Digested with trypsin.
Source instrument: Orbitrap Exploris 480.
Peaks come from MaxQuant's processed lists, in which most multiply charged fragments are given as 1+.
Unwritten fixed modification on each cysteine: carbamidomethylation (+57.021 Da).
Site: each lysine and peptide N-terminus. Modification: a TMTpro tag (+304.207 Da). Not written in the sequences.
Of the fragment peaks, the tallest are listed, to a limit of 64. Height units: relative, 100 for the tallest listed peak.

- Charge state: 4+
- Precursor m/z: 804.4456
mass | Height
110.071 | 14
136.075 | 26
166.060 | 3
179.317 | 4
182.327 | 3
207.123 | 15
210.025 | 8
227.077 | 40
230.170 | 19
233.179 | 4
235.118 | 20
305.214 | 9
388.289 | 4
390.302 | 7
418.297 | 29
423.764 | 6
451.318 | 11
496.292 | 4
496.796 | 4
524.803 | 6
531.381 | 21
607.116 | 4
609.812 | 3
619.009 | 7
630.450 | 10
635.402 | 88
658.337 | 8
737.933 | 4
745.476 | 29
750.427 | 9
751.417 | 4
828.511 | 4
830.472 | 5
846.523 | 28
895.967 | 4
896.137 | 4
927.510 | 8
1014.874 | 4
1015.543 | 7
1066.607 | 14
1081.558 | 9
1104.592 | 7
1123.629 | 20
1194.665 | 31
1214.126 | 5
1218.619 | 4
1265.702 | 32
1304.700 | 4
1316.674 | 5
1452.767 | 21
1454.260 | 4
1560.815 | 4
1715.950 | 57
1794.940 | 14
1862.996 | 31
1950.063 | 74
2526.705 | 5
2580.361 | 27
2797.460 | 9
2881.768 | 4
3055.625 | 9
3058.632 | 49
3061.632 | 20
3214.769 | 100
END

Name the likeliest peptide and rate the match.
IIVDTYGGAAPHGGGAFSGKDPSK, probability 99%

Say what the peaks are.
- 110.071: H immonium
- 136.075: Y immonium
- 207.123: int(PH-CO)
- 235.118: int(PH)
- 305.214: cleaved tag
- 390.302: a1
- 418.297: b1
- 451.318: y1
- 531.381: b2
- 630.450: b3
- 635.402: y3
- 745.476: b4
- 750.427: y4
- 828.511: b5-H2O
- 846.523: b5
- 1066.607: b7
- 1123.629: b8
- 1194.665: b9
- 1265.702: b10
- 1715.950: y12
- 1950.063: y14
- 2580.361: b21
- 2797.460: y23
- 3214.769: p

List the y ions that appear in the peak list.
y1, y3, y4, y12, y14 and y23.

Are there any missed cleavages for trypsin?
The count is 1, after K20.

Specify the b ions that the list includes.
b1, b2, b3, b4, b5, b7, b8, b9, b10 and b21.

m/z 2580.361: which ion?
The peak at m/z 2580.361 belongs to b21, i.e. the first 21 residues (IIVDTYGGAAPHGGGAFSGKD), charge 1+.